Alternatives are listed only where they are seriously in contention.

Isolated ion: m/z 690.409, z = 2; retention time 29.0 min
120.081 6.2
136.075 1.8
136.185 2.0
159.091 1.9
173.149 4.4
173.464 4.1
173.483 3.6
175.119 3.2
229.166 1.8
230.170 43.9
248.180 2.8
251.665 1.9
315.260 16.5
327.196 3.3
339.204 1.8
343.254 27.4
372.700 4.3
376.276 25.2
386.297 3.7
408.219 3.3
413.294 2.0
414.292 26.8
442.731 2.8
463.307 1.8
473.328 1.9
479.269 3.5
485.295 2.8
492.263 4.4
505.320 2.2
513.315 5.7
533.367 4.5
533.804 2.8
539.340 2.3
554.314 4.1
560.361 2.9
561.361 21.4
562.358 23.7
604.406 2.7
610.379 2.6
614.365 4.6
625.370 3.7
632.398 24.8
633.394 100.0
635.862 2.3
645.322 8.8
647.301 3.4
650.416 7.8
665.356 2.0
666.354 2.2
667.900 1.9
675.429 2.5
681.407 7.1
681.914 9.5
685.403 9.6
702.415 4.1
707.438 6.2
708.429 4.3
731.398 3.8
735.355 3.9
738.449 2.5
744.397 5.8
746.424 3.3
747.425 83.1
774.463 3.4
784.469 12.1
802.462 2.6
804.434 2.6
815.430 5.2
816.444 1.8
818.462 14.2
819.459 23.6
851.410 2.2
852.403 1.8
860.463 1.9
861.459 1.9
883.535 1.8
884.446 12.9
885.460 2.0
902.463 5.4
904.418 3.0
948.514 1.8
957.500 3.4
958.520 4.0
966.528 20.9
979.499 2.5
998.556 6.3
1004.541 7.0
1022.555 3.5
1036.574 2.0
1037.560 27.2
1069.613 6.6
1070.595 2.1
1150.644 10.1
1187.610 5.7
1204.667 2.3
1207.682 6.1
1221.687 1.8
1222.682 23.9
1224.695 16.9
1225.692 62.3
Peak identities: immonium F = 120.081, immonium W = 159.091, intact tag = 230.170, a1 = 315.260, b1 = 343.254, y1 = 376.276, a2 = 386.297, b2 = 414.292, a3 = 533.367, b3 = 561.361, y2 = 562.358, a4 = 604.406, b4 = 632.398, y3 = 633.394, precursor-H2O^2 = 681.407, precursor-H2O^2 isotope = 681.914, y4-NH3 = 731.398, b5 = 747.425, b6 = 818.462, y5 = 819.459, y6 = 966.528, b7 = 1004.541, y7 = 1037.560
Best match: (+229.16)-LAFAN(+0.98)AWK(+229.16) (0.99)
Chemical formula: C61[13C]8H104N12[15N]2O15
Calculated monoisotopic mass: 1378.8015 Da
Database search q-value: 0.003
Source protein: Flagellar associated protein (CHLRE_12g544450v5, A0A2K3D6N5)
Position in protein: 350-357
Order not shown by the fragments: none

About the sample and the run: Sample species: Chlamydomonas reinhardtii. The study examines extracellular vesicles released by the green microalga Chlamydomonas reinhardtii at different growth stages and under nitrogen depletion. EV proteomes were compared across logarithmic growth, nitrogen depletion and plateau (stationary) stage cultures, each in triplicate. Sample details: material: extracellular vesicles from culture medium. Protein digestion was performed with trypsin. Mass spectrometer: Orbitrap Fusion. Fragmentation method: HCD.